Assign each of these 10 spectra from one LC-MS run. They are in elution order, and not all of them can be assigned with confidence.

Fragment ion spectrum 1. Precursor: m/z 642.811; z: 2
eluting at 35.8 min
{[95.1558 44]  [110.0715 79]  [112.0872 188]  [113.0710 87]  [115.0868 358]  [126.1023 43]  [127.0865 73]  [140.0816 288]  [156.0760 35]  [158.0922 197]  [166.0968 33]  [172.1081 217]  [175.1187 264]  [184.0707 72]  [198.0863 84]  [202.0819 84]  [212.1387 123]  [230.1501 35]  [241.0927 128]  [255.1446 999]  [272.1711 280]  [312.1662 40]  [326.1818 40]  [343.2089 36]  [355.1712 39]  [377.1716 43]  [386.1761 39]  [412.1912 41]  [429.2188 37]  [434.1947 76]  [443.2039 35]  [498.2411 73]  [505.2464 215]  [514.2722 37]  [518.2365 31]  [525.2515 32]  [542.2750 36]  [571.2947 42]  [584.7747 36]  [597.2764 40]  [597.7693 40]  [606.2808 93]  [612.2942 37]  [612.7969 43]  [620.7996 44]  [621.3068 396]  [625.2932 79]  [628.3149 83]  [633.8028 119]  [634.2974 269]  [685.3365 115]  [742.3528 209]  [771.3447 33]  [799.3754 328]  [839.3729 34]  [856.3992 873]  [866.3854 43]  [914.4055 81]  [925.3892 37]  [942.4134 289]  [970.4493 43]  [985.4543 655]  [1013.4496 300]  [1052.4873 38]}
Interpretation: [+57.0215]-GTGRGGGGGGGGGAPR [medium, 75%]; or anything else [very low, 25%]
Identified fragments:
{[95.1558 44](unknown)  [110.0715 79](unknown)  [112.0872 188](imm(R-NH3))  [113.0710 87](unknown)  [115.0868 358](unknown)  [126.1023 43](unknown)  [127.0865 73](unknown)  [140.0816 288](unknown)  [156.0760 35](unknown)  [158.0922 197](y1-NH3)  [166.0968 33](unknown)  [172.1081 217](unknown)  [175.1187 264](y1)  [184.0707 72](unknown)  [198.0863 84](b2-H2O)  [202.0819 84](unknown)  [212.1387 123](unknown)  [230.1501 35](unknown)  [241.0927 128](unknown)  [255.1446 999](y2-NH3)  [272.1711 280](y2)  [312.1662 40](unknown)  [326.1818 40](y3-NH3)  [343.2089 36](y3)  [355.1712 39](unknown)  [377.1716 43](b10-H2O^2+)  [386.1761 39](b10^2+)  [412.1912 41](b4-NH3)  [429.2188 37](b4)  [434.1947 76](b12-H2O^2+)  [443.2039 35](b12^2+)  [498.2411 73](y13-NH3^2+)  [505.2464 215](unknown)  [514.2722 37](y6)  [518.2365 31](unknown)  [525.2515 32](b6-H2O)  [542.2750 36](unknown)  [571.2947 42](y7)  [584.7747 36](unknown)  [597.2764 40](unknown)  [597.7693 40](unknown)  [606.2808 93](unknown)  [612.2942 37](unknown)  [612.7969 43](unknown)  [620.7996 44](unknown)  [621.3068 396](unknown)  [625.2932 79](unknown)  [628.3149 83](y8)  [633.8028 119](prec-H2O^2+)  [634.2974 269](prec-NH3^2+)  [685.3365 115](y9)  [742.3528 209](y10)  [771.3447 33](b10)  [799.3754 328](y11)  [839.3729 34](y12-NH3)  [856.3992 873](y12)  [866.3854 43](unknown)  [914.4055 81](unknown)  [925.3892 37](b13-NH3)  [942.4134 289](b13)  [970.4493 43](unknown)  [985.4543 655](a14)  [1013.4496 300](b14)  [1052.4873 38](y14-NH3)}

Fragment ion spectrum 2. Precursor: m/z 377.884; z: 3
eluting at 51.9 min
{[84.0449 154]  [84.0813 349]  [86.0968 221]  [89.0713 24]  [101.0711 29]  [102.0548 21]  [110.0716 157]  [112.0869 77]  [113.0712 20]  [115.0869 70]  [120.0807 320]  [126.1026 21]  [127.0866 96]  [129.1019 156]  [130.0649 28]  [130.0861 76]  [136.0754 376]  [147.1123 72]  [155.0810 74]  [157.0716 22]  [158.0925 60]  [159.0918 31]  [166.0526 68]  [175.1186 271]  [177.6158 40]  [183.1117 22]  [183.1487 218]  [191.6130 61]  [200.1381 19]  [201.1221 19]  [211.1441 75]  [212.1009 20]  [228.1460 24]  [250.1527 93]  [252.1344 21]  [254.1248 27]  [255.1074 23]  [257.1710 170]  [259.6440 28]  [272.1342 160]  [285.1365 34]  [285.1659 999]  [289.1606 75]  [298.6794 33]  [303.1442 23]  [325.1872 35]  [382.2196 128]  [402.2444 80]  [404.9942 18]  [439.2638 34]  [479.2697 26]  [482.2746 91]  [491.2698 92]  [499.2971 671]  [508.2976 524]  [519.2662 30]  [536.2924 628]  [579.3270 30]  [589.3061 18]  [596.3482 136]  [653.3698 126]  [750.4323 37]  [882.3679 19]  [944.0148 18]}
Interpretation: R[+14.0157]GGPPGPPINR [fairly high, 85%]; or anything else [very low, 15%]
Taxon: Mus musculus
Identified fragments:
{[84.0449 154](unknown)  [84.0813 349](unknown)  [86.0968 221](imm(L/I))  [89.0713 24](unknown)  [101.0711 29](unknown)  [102.0548 21](unknown)  [110.0716 157](unknown)  [112.0869 77](imm(R-NH3))  [113.0712 20](unknown)  [115.0869 70](unknown)  [120.0807 320](unknown)  [126.1026 21](unknown)  [127.0866 96](internal GP-CO)  [129.1019 156](unknown)  [130.0649 28](unknown)  [130.0861 76](unknown)  [136.0754 376](unknown)  [147.1123 72](unknown)  [155.0810 74](internal GP)  [157.0716 22](unknown)  [158.0925 60](y1-NH3)  [159.0918 31](unknown)  [166.0526 68](unknown)  [175.1186 271](y1)  [177.6158 40](unknown)  [183.1117 22](unknown)  [183.1487 218](internal PI-CO)  [191.6130 61](b4^2+)  [200.1381 19](unknown)  [201.1221 19](unknown)  [211.1441 75](internal PI)  [212.1009 20](internal GGP)  [228.1460 24](b2)  [250.1527 93](y4^2+)  [252.1344 21](internal GPP)  [254.1248 27](unknown)  [255.1074 23](unknown)  [257.1710 170](a3)  [259.6440 28](b6-H2O^2+)  [272.1342 160](y2-NH3)  [285.1365 34](unknown)  [285.1659 999](b3)  [289.1606 75](y2)  [298.6794 33](y5^2+)  [303.1442 23](unknown)  [325.1872 35](internal PIN)  [382.2196 128](b4)  [402.2444 80](y3)  [404.9942 18](unknown)  [439.2638 34](unknown)  [479.2697 26](b5)  [482.2746 91](y4-NH3)  [491.2698 92](unknown)  [499.2971 671](y4)  [508.2976 524](a6)  [519.2662 30](b6-NH3)  [536.2924 628](b6)  [579.3270 30](y5-NH3)  [589.3061 18](unknown)  [596.3482 136](y5)  [653.3698 126](y6)  [750.4323 37](y7)  [882.3679 19](unknown)  [944.0148 18](unknown)}

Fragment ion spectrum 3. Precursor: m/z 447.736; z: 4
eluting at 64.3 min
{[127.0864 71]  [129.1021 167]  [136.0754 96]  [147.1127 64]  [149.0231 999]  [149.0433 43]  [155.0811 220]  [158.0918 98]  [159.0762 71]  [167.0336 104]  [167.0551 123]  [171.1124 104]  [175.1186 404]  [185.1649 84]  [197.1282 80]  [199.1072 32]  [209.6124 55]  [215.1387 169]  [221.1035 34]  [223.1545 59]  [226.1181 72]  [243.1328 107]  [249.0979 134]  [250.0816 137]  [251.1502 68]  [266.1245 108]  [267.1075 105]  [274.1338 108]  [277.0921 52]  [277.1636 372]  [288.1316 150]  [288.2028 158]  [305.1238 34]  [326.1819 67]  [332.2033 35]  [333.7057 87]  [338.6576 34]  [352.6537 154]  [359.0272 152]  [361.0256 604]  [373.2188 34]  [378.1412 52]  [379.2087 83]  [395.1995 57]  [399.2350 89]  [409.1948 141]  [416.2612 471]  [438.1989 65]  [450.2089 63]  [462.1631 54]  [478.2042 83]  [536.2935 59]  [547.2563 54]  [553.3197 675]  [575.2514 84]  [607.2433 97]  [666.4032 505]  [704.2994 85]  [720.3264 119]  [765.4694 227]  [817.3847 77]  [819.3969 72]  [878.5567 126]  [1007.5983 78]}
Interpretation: [+57.0215]-TPGAMEHELVLHQLR [low, 60%]; or TPGAMEH[+57.0215]ELVLHQLR [very low, 10%]; or anything else [very low, 30%]
These differ only in where the modification sits.
Identified fragments for the leading candidate:
{[127.0864 71](unknown)  [129.1021 167](unknown)  [136.0754 96](unknown)  [147.1127 64](unknown)  [149.0231 999](unknown)  [149.0433 43](unknown)  [155.0811 220](unknown)  [158.0918 98](y1-NH3)  [159.0762 71](b1)  [167.0336 104](unknown)  [167.0551 123](unknown)  [171.1124 104](unknown)  [175.1186 404](y1)  [185.1649 84](unknown)  [197.1282 80](unknown)  [199.1072 32](unknown)  [209.6124 55](unknown)  [215.1387 169](unknown)  [221.1035 34](unknown)  [223.1545 59](unknown)  [226.1181 72](internal PGA)  [243.1328 107](unknown)  [249.0979 134](unknown)  [250.0816 137](unknown)  [251.1502 68](unknown)  [266.1245 108](unknown)  [267.1075 105](unknown)  [274.1338 108](unknown)  [277.0921 52](unknown)  [277.1636 372](y4^2+)  [288.1316 150](unknown)  [288.2028 158](y2)  [305.1238 34](unknown)  [326.1819 67](unknown)  [332.2033 35](unknown)  [333.7057 87](y5^2+)  [338.6576 34](unknown)  [352.6537 154](unknown)  [359.0272 152](unknown)  [361.0256 604](unknown)  [373.2188 34](unknown)  [378.1412 52](unknown)  [379.2087 83](internal LHQ)  [395.1995 57](unknown)  [399.2350 89](y3-NH3)  [409.1948 141](unknown)  [416.2612 471](y3)  [438.1989 65](unknown)  [450.2089 63](unknown)  [462.1631 54](unknown)  [478.2042 83](unknown)  [536.2935 59](y4-NH3)  [547.2563 54](unknown)  [553.3197 675](y4)  [575.2514 84](unknown)  [607.2433 97](unknown)  [666.4032 505](y5)  [704.2994 85](unknown)  [720.3264 119](unknown)  [765.4694 227](y6)  [817.3847 77](unknown)  [819.3969 72](unknown)  [878.5567 126](y7)  [1007.5983 78](y8)}

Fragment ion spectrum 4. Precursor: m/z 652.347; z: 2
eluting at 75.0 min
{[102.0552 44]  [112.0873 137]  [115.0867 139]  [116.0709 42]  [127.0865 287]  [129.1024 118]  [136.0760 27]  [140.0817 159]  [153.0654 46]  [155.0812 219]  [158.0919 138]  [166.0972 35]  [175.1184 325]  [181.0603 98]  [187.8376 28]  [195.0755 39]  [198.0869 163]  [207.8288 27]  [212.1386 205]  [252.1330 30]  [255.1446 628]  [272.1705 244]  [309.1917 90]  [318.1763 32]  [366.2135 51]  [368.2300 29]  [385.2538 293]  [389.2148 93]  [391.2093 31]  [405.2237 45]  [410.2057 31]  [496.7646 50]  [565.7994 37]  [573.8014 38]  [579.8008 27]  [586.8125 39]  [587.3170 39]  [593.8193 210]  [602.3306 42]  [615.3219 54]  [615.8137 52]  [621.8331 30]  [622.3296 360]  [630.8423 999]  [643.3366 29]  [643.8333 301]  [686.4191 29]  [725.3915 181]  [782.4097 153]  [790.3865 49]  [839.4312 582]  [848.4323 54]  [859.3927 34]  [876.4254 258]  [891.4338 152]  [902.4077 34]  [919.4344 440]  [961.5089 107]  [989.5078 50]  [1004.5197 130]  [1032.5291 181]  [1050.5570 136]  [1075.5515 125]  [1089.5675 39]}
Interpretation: no reliable match

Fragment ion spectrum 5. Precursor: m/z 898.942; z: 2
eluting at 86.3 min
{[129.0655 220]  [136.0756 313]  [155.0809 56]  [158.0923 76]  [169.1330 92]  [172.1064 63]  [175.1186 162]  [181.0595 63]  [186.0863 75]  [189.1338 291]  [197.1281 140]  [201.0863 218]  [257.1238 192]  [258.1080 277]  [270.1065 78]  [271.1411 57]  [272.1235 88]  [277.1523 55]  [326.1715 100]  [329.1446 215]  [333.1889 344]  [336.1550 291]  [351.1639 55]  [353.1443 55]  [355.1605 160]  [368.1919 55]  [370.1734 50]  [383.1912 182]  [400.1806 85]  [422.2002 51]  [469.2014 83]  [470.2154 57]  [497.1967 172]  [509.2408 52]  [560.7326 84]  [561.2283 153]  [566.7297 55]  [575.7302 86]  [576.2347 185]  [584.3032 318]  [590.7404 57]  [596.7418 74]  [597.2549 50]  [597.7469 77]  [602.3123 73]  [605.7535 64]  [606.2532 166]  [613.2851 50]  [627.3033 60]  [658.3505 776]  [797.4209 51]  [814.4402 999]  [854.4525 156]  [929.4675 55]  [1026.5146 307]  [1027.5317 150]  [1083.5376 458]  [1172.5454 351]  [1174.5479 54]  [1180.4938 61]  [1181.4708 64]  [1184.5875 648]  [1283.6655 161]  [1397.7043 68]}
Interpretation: GAEAANVTGPDGVPVEGSR[+14.0157] [medium, 80%]; or anything else [very low, 20%]
Identified fragments:
{[129.0655 220](b2)  [136.0756 313](unknown)  [155.0809 56](internal GP)  [158.0923 76](internal AN-CO)  [169.1330 92](internal VP-CO)  [172.1064 63](y1-NH3)  [175.1186 162](unknown)  [181.0595 63](unknown)  [186.0863 75](internal AN)  [189.1338 291](y1)  [197.1281 140](internal VP)  [201.0863 218](internal AE)  [257.1238 192](internal AAN)  [258.1080 277](b3)  [270.1065 78](internal GPD)  [271.1411 57](unknown)  [272.1235 88](internal AEA)  [277.1523 55](unknown)  [326.1715 100](internal PVE)  [329.1446 215](b4)  [333.1889 344](y3)  [336.1550 291](unknown)  [351.1639 55](unknown)  [353.1443 55](unknown)  [355.1605 160](unknown)  [368.1919 55](unknown)  [370.1734 50](unknown)  [383.1912 182](internal PVEG)  [400.1806 85](b5)  [422.2002 51](unknown)  [469.2014 83](unknown)  [470.2154 57](unknown)  [497.1967 172](b6-NH3)  [509.2408 52](unknown)  [560.7326 84](unknown)  [561.2283 153](unknown)  [566.7297 55](unknown)  [575.7302 86](unknown)  [576.2347 185](unknown)  [584.3032 318](unknown)  [590.7404 57](unknown)  [596.7418 74](unknown)  [597.2549 50](unknown)  [597.7469 77](unknown)  [602.3123 73](unknown)  [605.7535 64](unknown)  [606.2532 166](unknown)  [613.2851 50](b7)  [627.3033 60](unknown)  [658.3505 776](y6)  [797.4209 51](y8-NH3)  [814.4402 999](y8)  [854.4525 156](unknown)  [929.4675 55](y9)  [1026.5146 307](y10)  [1027.5317 150](unknown)  [1083.5376 458](y11)  [1172.5454 351](unknown)  [1174.5479 54](unknown)  [1180.4938 61](unknown)  [1181.4708 64](unknown)  [1184.5875 648](y12)  [1283.6655 161](y13)  [1397.7043 68](y14)}

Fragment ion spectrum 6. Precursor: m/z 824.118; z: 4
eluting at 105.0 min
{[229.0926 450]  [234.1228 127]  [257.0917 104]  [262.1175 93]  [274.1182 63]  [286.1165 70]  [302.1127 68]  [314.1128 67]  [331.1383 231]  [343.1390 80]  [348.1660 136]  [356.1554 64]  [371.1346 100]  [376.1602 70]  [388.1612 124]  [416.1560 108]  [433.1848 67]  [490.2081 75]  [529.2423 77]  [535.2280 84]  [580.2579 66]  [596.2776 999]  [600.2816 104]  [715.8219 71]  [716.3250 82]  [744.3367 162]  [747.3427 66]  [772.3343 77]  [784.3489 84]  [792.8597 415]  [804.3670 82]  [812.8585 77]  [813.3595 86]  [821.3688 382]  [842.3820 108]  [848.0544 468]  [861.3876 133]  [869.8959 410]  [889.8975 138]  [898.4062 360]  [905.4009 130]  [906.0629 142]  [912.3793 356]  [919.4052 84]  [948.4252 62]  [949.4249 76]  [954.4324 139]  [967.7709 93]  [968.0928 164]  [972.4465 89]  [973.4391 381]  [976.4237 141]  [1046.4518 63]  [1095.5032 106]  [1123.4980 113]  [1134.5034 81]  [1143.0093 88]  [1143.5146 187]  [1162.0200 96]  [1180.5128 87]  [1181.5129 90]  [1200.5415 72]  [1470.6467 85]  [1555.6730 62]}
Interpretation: unknown

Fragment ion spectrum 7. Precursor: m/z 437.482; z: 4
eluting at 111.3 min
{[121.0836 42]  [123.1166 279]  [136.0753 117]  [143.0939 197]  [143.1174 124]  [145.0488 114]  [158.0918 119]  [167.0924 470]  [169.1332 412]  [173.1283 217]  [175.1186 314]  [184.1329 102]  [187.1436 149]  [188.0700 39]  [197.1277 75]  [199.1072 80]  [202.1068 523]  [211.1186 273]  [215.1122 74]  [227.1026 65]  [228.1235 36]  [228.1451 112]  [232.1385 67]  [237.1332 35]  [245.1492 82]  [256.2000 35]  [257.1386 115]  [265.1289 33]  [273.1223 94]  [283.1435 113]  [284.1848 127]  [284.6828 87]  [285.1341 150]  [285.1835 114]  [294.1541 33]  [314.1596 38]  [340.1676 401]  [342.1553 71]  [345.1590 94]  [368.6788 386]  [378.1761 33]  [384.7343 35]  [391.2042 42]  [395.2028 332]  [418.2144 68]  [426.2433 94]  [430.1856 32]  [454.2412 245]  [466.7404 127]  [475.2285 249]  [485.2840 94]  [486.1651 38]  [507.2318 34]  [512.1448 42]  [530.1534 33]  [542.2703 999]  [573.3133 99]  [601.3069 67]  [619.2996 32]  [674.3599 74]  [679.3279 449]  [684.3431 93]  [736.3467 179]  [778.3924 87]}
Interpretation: ARPEFTLPVH[+57.0215]FYGR [medium, 65%]; or anything else [very low, 35%]
Identified fragments:
{[121.0836 42](unknown)  [123.1166 279](unknown)  [136.0753 117](imm(Y))  [143.0939 197](unknown)  [143.1174 124](unknown)  [145.0488 114](unknown)  [158.0918 119](y1-NH3)  [167.0924 470](unknown)  [169.1332 412](unknown)  [173.1283 217](unknown)  [175.1186 314](y1)  [184.1329 102](unknown)  [187.1436 149](unknown)  [188.0700 39](unknown)  [197.1277 75](unknown)  [199.1072 80](unknown)  [202.1068 523](unknown)  [211.1186 273](b2-NH3)  [215.1122 74](y2-NH3)  [227.1026 65](unknown)  [228.1235 36](unknown)  [228.1451 112](b2)  [232.1385 67](y2)  [237.1332 35](unknown)  [245.1492 82](unknown)  [256.2000 35](unknown)  [257.1386 115](unknown)  [265.1289 33](unknown)  [273.1223 94](unknown)  [283.1435 113](unknown)  [284.1848 127](unknown)  [284.6828 87](unknown)  [285.1341 150](unknown)  [285.1835 114](unknown)  [294.1541 33](unknown)  [314.1596 38](unknown)  [340.1676 401](unknown)  [342.1553 71](unknown)  [345.1590 94](unknown)  [368.6788 386](y5^2+)  [378.1761 33](y3-NH3)  [384.7343 35](unknown)  [391.2042 42](unknown)  [395.2028 332](y3)  [418.2144 68](y6^2+)  [426.2433 94](a4)  [430.1856 32](unknown)  [454.2412 245](b4)  [466.7404 127](y7^2+)  [475.2285 249](unknown)  [485.2840 94](unknown)  [486.1651 38](unknown)  [507.2318 34](unknown)  [512.1448 42](unknown)  [530.1534 33](unknown)  [542.2703 999](y4)  [573.3133 99](a5)  [601.3069 67](b5)  [619.2996 32](unknown)  [674.3599 74](unknown)  [679.3279 449](unknown)  [684.3431 93](b6-H2O)  [736.3467 179](y5)  [778.3924 87](b13-NH3^2+)}

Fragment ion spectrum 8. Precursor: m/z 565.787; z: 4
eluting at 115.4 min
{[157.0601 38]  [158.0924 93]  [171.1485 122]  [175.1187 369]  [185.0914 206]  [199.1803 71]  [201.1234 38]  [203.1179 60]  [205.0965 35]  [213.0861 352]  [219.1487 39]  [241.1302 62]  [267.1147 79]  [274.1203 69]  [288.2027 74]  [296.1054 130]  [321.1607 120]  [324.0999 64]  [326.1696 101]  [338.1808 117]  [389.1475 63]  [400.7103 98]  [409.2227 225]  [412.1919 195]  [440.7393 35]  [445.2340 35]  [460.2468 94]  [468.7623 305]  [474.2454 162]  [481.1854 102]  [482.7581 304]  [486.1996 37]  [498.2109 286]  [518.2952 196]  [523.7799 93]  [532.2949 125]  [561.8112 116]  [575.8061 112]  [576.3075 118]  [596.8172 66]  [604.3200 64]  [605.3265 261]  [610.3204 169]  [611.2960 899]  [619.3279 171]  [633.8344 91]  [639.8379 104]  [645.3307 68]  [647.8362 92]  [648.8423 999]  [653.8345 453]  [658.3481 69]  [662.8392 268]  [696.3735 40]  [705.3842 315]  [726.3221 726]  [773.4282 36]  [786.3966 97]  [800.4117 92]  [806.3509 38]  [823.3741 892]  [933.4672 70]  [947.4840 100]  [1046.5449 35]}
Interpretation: SR[+14.0157]GR[+14.0157]GFQFVSSSLPDIC[+57.0215]YR [medium, 80%]; or anything else [very low, 20%]
Identified fragments:
{[157.0601 38](unknown)  [158.0924 93](b3^2+)  [171.1485 122](unknown)  [175.1187 369](y1)  [185.0914 206](internal PD-CO)  [199.1803 71](unknown)  [201.1234 38](internal SL)  [203.1179 60](unknown)  [205.0965 35](internal GF)  [213.0861 352](internal PD)  [219.1487 39](unknown)  [241.1302 62](b2-NH3)  [267.1147 79](unknown)  [274.1203 69](internal IC[+57.0215])  [288.2027 74](unknown)  [296.1054 130](internal C[+57.0215]Y-CO)  [321.1607 120](unknown)  [324.0999 64](internal C[+57.0215]Y)  [326.1696 101](internal LPD)  [338.1808 117](y2)  [389.1475 63](internal DIC[+57.0215])  [400.7103 98](b7-NH3^2+)  [409.2227 225](b7^2+)  [412.1919 195](y6^2+)  [440.7393 35](unknown)  [445.2340 35](unknown)  [460.2468 94](unknown)  [468.7623 305](unknown)  [474.2454 162](b8-NH3^2+)  [481.1854 102](y3-NH3)  [482.7581 304](b8^2+)  [486.1996 37](internal PDIC[+57.0215])  [498.2109 286](y3)  [518.2952 196](unknown)  [523.7799 93](b9-NH3^2+)  [532.2949 125](b9^2+)  [561.8112 116](unknown)  [575.8061 112](b10^2+)  [576.3075 118](b10^2+ isotope)  [596.8172 66](unknown)  [604.3200 64](unknown)  [605.3265 261](unknown)  [610.3204 169](b11-H2O^2+)  [611.2960 899](y4)  [619.3279 171](b11^2+)  [633.8344 91](unknown)  [639.8379 104](unknown)  [645.3307 68](unknown)  [647.8362 92](unknown)  [648.8423 999](unknown)  [653.8345 453](b12-H2O^2+)  [658.3481 69](unknown)  [662.8392 268](b12^2+)  [696.3735 40](unknown)  [705.3842 315](unknown)  [726.3221 726](y5)  [773.4282 36](unknown)  [786.3966 97](unknown)  [800.4117 92](b7-NH3)  [806.3509 38](y6-NH3)  [823.3741 892](y6)  [933.4672 70](unknown)  [947.4840 100](b8-NH3)  [1046.5449 35](b9-NH3)}

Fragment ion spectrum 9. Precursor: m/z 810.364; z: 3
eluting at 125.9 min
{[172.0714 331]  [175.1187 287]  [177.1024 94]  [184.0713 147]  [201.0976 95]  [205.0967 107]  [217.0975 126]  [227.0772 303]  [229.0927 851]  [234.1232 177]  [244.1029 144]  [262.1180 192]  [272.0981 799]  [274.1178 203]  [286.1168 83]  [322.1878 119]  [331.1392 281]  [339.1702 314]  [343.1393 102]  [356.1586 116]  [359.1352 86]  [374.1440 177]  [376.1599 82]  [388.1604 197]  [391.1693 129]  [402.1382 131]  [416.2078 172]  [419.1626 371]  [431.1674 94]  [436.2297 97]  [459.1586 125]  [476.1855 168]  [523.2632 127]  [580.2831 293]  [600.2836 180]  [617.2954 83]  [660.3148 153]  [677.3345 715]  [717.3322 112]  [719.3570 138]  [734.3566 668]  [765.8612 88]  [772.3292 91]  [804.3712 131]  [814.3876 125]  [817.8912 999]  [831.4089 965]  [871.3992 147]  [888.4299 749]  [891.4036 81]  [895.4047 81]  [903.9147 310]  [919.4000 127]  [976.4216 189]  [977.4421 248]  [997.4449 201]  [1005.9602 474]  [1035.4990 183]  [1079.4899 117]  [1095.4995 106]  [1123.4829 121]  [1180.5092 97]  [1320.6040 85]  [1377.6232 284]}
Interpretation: [+57.0215]-GGNFGFGDSRGGGGNFGPGPGSNFR [low, 45%]; or GGNFGFGD[+57.0215]SRGGGGNFGPGPGSNFR [very low, 10%]; or anything else [low, 45%]
These differ only in where the modification sits.
Identified fragments for the leading candidate:
{[172.0714 331](b2)  [175.1187 287](y1)  [177.1024 94](internal FG-CO)  [184.0713 147](unknown)  [201.0976 95](unknown)  [205.0967 107](internal FG)  [217.0975 126](unknown)  [227.0772 303](unknown)  [229.0927 851](internal GGN)  [234.1232 177](internal NF-CO)  [244.1029 144](unknown)  [262.1180 192](internal NF)  [272.0981 799](unknown)  [274.1178 203](unknown)  [286.1168 83](b3)  [322.1878 119](y2)  [331.1392 281](unknown)  [339.1702 314](y6^2+)  [343.1393 102](unknown)  [356.1586 116](internal PGSN)  [359.1352 86](unknown)  [374.1440 177](unknown)  [376.1599 82](internal GNFG)  [388.1604 197](unknown)  [391.1693 129](unknown)  [402.1382 131](unknown)  [416.2078 172](y8^2+)  [419.1626 371](unknown)  [431.1674 94](unknown)  [436.2297 97](y3)  [459.1586 125](unknown)  [476.1855 168](unknown)  [523.2632 127](y4)  [580.2831 293](y5)  [600.2836 180](unknown)  [617.2954 83](unknown)  [660.3148 153](y6-NH3)  [677.3345 715](y6)  [717.3322 112](y7-NH3)  [719.3570 138](unknown)  [734.3566 668](y7)  [765.8612 88](unknown)  [772.3292 91](unknown)  [804.3712 131](unknown)  [814.3876 125](y8-NH3)  [817.8912 999](unknown)  [831.4089 965](y8)  [871.3992 147](y9-NH3)  [888.4299 749](y9)  [891.4036 81](unknown)  [895.4047 81](unknown)  [903.9147 310](unknown)  [919.4000 127](unknown)  [976.4216 189](unknown)  [977.4421 248](unknown)  [997.4449 201](unknown)  [1005.9602 474](unknown)  [1035.4990 183](y10)  [1079.4899 117](unknown)  [1095.4995 106](unknown)  [1123.4829 121](unknown)  [1180.5092 97](unknown)  [1320.6040 85](y14)  [1377.6232 284](y15)}

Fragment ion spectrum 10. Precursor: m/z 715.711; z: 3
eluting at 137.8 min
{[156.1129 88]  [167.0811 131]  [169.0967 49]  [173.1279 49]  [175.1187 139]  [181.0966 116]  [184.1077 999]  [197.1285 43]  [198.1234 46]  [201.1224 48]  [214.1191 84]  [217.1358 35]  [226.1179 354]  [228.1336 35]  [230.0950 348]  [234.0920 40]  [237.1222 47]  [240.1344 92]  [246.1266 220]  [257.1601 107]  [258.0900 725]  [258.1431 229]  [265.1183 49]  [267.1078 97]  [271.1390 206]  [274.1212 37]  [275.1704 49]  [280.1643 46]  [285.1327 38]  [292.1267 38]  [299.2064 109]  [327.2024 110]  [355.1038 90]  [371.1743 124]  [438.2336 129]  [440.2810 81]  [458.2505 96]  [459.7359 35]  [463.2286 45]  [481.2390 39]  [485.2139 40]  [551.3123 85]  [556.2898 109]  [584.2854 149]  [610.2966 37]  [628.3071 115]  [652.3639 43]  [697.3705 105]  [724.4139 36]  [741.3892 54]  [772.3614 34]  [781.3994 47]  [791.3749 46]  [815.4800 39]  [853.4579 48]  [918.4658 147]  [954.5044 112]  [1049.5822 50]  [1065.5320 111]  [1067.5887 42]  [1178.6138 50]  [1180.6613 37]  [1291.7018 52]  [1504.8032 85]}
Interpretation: no reliable match

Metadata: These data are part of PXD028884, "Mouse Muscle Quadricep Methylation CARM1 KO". The specimen is from Mus musculus. Urea lysis with sonication, reduction/alkylation, trypsin digestion, C18 desalting; high pH SCX fractions (3 elutions) or PTMScan MMA/ADMA/SDMA immunoaffinity enrichment; nanoLC C18 reversed-phase, positive-mode DDA top-10 on Orbitrap. Experimental condition: material: quadriceps muscle; genotype: CARM1 muscle knockout; extract: monomethyl arginine immunoaffinity enrichment. The protein sample was treated with trypsin for digestion. Fragment spectra were generated by HCD and measured on Q Exactive HF.